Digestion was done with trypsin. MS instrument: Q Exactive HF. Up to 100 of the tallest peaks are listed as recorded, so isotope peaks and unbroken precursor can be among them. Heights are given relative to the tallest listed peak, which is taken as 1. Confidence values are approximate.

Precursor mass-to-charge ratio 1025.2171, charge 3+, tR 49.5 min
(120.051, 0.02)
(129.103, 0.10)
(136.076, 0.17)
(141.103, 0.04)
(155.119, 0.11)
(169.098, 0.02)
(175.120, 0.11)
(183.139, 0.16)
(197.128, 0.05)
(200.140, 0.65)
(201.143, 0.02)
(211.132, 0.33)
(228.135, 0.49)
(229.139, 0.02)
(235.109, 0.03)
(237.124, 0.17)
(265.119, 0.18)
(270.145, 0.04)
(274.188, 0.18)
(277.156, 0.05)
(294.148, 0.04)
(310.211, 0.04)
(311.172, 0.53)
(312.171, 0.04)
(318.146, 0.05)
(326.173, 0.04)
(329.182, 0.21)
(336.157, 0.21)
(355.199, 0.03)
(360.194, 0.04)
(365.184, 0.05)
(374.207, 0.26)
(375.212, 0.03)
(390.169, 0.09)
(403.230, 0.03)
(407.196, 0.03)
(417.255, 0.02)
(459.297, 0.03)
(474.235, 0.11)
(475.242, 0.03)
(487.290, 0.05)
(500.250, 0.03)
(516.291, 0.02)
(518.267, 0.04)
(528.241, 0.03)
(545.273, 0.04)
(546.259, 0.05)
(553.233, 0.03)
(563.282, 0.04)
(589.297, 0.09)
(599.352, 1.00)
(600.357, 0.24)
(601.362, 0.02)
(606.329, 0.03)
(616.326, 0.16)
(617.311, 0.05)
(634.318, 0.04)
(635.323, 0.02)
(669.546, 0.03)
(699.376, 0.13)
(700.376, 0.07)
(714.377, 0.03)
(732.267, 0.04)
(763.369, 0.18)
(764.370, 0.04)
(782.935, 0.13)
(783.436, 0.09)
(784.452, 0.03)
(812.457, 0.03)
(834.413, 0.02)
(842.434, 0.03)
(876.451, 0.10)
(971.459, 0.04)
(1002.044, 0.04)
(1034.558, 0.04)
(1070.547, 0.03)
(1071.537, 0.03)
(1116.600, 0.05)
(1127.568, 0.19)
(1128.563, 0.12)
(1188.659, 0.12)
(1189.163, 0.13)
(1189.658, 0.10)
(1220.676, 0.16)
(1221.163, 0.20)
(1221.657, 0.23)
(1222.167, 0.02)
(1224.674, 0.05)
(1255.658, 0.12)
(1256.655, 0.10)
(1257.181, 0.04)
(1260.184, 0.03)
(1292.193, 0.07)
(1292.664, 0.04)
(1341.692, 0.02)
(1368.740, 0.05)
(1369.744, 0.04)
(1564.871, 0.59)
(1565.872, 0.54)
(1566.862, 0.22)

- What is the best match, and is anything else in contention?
  #1 NLTYAAPLYLEM(ox)IPVIKGVEQDPVEVR (almost certain)

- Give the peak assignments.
  136.076 immonium Y
141.103 internal AP-CO
169.098 internal AP
175.120 y1
197.128 internal PV
200.140 a2
201.143 a2 iso1
228.135 b2
229.139 b2 iso1
235.109 internal YA
237.124 internal TY-CO
265.119 internal TY
274.188 y2
277.156 internal LY
310.211 internal IPV
311.172 b3-H2O
318.146 internal TYA-H2O
326.173 internal PVE
329.182 b3
336.157 internal TYA
374.207 internal PLY
375.212 internal PLY iso1
390.169 internal LEM(ox)
403.230 y3
474.235 b4-H2O
475.242 b4-H2O iso1
487.290 internal PLYL
545.273 b5-H2O
546.259 b5-NH3
553.233 internal YLEM(ox)
563.282 b5
599.352 y5
600.357 y5 iso1
601.362 y5 iso2
606.329 a6
634.318 b6
635.323 b6 iso1
714.377 y6
763.369 internal PLYLEM(ox)
764.370 internal PLYLEM(ox) iso1
782.935 y14++
783.436 y14++ iso1
842.434 y7
1070.547 y9
1116.600 b20++
1127.568 y10
1128.563 y10 iso1
1188.659 y21-CH4SO++
1189.163 y21-CH4SO++ iso1
1189.658 y21-CH4SO++ iso2
1220.676 y21++
1255.658 y11
1256.655 y11 iso1
1368.740 y12
1369.744 y12 iso1
1564.871 y14
1565.872 y14 iso1

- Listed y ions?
  y1, y2, y3, y5, y6, y7, y9, y10, y11, y12, y14 and y21.

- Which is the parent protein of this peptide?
  DNA-directed RNA polymerase subunit beta (PF1564, Q8U0M3), residues 93 to 119.